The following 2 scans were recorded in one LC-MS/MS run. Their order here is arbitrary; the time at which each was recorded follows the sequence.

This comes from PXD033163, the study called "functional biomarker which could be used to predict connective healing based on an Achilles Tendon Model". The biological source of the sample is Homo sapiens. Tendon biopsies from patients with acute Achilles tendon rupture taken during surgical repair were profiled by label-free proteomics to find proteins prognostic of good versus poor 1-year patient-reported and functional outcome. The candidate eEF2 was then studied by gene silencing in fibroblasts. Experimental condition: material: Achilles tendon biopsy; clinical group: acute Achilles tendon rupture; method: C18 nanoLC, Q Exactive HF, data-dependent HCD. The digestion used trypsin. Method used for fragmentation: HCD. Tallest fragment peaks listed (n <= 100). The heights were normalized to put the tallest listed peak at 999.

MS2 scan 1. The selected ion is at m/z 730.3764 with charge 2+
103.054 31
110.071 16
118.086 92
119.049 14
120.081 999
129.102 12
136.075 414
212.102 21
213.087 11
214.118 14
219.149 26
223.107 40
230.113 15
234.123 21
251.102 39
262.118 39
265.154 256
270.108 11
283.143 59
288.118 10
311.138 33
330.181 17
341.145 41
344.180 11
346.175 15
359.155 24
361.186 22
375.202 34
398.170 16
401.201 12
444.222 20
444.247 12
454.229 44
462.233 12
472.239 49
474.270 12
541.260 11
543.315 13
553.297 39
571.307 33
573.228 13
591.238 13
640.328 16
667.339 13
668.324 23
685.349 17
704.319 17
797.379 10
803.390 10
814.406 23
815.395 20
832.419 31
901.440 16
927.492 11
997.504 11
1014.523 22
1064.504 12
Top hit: AGTELVNFLSYFV
Posterior probability: 0.99
Annotated peaks: 118.086 y1, 265.154 y2, 230.113 b3, 359.155 b4, 472.239 b5, 571.307 b6, 685.349 b7, 832.419 b8, 212.102 b3-18, 341.145 b4-18, 454.229 b5-18, 553.297 b6-18, 667.339 b7-18, 668.324 b7-17, 814.406 b8-18, 815.395 b8-17, 927.492 b9-18, 1014.523 b10-18, 444.247 a5, 543.315 a6, 214.118 int VN, 223.107 int SY-28, 234.123 int NF-28, 251.102 int SY, 262.118 int NF, 270.108 int GTE-18, 283.143 int YF-28, 288.118 int GTE, 311.138 int YF, 344.180 int TEL, 361.186 int VNF, 375.202 int NFL, 398.170 int SYF, 401.201 int GTEL, 462.233 int NFLS, 474.270 int LVNF, 120.081 imm F, 136.075 imm Y
Recorded at 100.2 min

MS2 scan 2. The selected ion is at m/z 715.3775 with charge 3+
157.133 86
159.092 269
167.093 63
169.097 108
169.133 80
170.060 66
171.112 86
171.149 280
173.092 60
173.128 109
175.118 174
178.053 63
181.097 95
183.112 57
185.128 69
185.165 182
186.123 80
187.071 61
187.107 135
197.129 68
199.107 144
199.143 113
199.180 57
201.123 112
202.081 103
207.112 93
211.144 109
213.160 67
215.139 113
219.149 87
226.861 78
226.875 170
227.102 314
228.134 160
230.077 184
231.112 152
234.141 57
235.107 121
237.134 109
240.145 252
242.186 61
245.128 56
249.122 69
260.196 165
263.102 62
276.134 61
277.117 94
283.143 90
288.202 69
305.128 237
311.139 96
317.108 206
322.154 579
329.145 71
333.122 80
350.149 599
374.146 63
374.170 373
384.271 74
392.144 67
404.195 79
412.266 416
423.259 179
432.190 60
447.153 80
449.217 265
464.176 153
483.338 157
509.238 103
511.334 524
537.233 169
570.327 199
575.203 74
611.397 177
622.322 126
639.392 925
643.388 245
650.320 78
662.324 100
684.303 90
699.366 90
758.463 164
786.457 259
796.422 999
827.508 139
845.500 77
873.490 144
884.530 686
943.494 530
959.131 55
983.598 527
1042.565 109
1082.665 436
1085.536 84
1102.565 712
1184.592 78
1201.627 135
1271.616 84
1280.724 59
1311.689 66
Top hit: RVGVVQFSNDVFPEFYLK
Posterior probability: 0.99
Annotated peaks: 260.196 y2, 423.259 y3, 570.327 y4, 699.366 y5, 796.422 y6, 943.494 y7, 1042.565 y8, 1271.616 y10, 412.266 b4, 511.334 b5, 639.392 b6, 786.457 b7, 873.490 b8, 1102.565 b10, 1201.627 b11, 242.186 y2-18, 1085.536 b10-17, 1184.592 b11-17, 384.271 a4, 483.338 a5, 611.397 a6, 758.463 a7, 845.500 a8, 317.108 int SND, 329.145 int NDV, 374.170 int FPE, 464.176 int FSND, 537.233 int PEFY, 650.320 int PEFYL
Recorded at 74.5 min